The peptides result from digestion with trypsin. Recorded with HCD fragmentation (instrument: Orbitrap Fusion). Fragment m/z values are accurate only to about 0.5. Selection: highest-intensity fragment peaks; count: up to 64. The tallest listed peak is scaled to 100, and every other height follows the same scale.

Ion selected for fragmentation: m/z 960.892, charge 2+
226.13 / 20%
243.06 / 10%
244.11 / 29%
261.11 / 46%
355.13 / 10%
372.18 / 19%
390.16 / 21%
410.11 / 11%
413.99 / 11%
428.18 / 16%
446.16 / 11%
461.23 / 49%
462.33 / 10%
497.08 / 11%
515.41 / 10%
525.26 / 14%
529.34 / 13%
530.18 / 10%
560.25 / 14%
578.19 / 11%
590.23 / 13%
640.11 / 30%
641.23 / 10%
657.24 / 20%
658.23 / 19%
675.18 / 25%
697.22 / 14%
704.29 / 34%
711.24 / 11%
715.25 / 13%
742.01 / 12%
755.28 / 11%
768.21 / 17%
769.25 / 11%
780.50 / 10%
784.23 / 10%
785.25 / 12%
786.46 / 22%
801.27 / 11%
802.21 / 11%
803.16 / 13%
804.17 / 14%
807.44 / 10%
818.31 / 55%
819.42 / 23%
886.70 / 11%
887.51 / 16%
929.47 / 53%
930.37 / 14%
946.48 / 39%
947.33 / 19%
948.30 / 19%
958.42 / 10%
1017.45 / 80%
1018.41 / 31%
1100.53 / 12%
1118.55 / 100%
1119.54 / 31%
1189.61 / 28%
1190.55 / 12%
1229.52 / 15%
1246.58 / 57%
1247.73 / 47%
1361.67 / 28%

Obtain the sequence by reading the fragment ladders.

The neutral mass of the precursor (m/z 960.892, 2+) is 1919.769 Da.

For the y series, read from the C-terminus and start from water plus a proton (19.018):
y2 261.11: +242.09 = a mass that would fit E + L/I, or K/Q + N
y3 390.16: +129.05 = E
y4 461.23: +71.07 = A
y5 590.23: +129.00 = E
y6 704.29: +114.06 = N
y7 818.31: +114.02 = N
y8 946.48: +128.17 = K/Q
y9 1017.45: +70.97 = A
y10 1118.55: +101.10 = T
y11 1189.61: +71.06 = A
y12 1246.58: +56.97 = G
y13 1361.67: +115.09 = D
Delta (MH+ - last y): 559.11 = a stretch that the mass alone does not identify

b ladder, read from the N-terminal end, beginning with a proton (1.007):
b? 244.11: +243.10 = a mass that would fit D + K/Q, or E + N, or G + W, or R + S
b? 446.16: +202.05 = a mass that would fit A + M, or C + V, or D + S, or T + T
b? 560.25: +114.09 = N
b? 675.18: +114.93 = D
b? 803.16: +127.98 = a mass that would fit K/Q, or A + G

So far the sequence reads [gap 243.10][gap 202.05]NDGATA(K/Q)NNEAE[gap 242.09], with masses in place of the unread parts.

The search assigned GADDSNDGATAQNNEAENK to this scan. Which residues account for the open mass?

Gap 243.10 -> GAD (243.086)
Gap 202.05 -> DS (202.059)
Gap 242.09 -> NK (242.138)
Total: 1919.773 Da calculated, 1919.769 Da from the precursor.

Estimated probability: 99%
Peak assignments: 261.11 [y2] | 390.16 [y3] | 461.23 [y4] | 590.23 [y5] | 704.29 [y6] | 818.31 [y7] | 946.48 [y8] | 1017.45 [y9] | 1118.55 [y10] | 1189.61 [y11] | 1246.58 [y12] | 1361.67 [y13] | 244.11 [b3] | 446.16 [b5] | 560.25 [b6] | 675.18 [b7] | 803.16 [b9] | 243.06 [y2-H2O] | 372.18 [y3-H2O] | 1100.53 [y10-H2O] | 1229.52 [y12-NH3] | 226.13 [b3-H2O] | 428.18 [b5-H2O] | 657.24 [b7-H2O] | 715.25 [b8-NH3] | 785.25 [b9-H2O] | 958.42 [b11-NH3] | 462.33 [y4 isotope] | 819.42 [y7 isotope] | 947.33 [y8 isotope] | 1018.41 [y9 isotope] | 1119.54 [y10 isotope] | 1190.55 [y11 isotope] | 1247.73 [y12 isotope]